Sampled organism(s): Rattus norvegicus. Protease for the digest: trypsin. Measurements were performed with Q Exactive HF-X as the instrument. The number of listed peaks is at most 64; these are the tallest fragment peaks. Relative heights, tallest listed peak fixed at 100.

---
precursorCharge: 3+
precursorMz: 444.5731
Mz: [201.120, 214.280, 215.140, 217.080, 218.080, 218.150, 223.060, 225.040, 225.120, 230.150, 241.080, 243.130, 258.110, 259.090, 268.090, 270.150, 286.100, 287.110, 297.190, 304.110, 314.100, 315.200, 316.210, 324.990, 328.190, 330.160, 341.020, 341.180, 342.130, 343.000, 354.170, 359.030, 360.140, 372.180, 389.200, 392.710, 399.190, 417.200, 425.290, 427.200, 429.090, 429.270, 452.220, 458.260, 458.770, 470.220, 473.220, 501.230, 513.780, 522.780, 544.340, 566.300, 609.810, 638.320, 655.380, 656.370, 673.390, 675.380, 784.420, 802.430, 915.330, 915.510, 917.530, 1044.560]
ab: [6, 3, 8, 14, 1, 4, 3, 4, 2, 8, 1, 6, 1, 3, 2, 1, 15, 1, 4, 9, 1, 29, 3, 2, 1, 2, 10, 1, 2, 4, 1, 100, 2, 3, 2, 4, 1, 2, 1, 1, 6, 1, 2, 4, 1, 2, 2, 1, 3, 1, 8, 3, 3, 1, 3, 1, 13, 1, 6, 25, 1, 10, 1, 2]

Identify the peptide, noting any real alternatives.
* LSSEIEETKPAK (firm, 99%)

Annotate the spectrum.
218.150	y2
315.200	y3
544.340	y5
673.390	y6
802.430	y7
915.510	y8
458.260	y8^2
1044.560	y9
522.780	y9^2
566.300	y10^2
609.810	y11^2
201.120	b2
417.200	b4
297.190	y3-H2O
655.380	y6-H2O
656.370	y6-NH3
328.190	y6-H2O^2
784.420	y7-H2O
392.710	y7-H2O^2
513.780	y9-H2O^2
270.150	b3-H2O
399.190	b4-H2O
389.200	a4
342.130	internal-EET-H2O
360.140	internal-EET
473.220	internal-IEET

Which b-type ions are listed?
b2 and b4.

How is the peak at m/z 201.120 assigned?
The peak at m/z 201.120 comes from b2, that is, the first 2 residues (LS), charge 1+.

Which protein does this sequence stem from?
NADH dehydrogenase [ubiquinone] 1 alpha subcomplex subunit 9, mitochondrial (Ndufa9, Q5BK63), residues 362 to 373.

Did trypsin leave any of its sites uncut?
Missed sites: 0.